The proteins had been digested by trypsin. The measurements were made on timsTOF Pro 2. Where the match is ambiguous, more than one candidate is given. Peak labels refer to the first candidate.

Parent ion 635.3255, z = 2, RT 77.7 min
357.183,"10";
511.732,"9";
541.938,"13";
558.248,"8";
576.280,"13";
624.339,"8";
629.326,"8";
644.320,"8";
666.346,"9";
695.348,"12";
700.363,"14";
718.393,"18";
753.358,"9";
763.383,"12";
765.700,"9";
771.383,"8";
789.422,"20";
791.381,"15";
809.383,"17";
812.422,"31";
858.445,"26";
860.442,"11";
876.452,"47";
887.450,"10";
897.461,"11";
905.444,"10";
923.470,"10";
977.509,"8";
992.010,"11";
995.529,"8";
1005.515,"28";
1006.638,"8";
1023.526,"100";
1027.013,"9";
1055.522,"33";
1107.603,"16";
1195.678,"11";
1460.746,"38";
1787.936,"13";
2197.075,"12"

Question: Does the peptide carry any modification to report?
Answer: Modifications to report: none.

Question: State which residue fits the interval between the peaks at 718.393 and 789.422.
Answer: The peaks are 71.029 apart, matching alanine (A) with residue mass 71.037.

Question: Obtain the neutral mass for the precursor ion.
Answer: Evaluating 2 × (m/z − 1.00728) gives 1268.636 Da.

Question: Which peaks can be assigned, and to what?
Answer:
  1055.522 y9
  718.393 b6
  789.422 b7
  876.452 b8
  1023.526 b9
  923.470 y8-18
  576.280 y10-17^2
  858.445 b8-18
  1005.515 b9-18
  995.529 a9

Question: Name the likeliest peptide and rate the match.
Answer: TLNNKFASFID - 99%

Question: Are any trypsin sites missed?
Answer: Yes, 1; the enzyme did not cut after K5.